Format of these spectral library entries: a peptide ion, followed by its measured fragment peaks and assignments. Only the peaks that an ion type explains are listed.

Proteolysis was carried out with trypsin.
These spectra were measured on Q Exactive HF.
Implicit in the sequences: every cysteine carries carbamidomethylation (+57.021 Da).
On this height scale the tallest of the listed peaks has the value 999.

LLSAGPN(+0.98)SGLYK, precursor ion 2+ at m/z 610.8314
147.112 197 y1
159.075 59 internal SA
173.127 69 internal LS-CO
199.179 999 a2
201.122 185 internal LS
227.174 411 b2
296.195 71 b3-H2O
310.173 57 y2
314.206 26 b3
390.197 28 y7^2+
418.709 66 y8^2+
567.309 216 y5
682.333 54 y6
779.389 257 y7
836.409 493 y8
907.444 238 y9
994.477 970 y10
ID confidence: 99%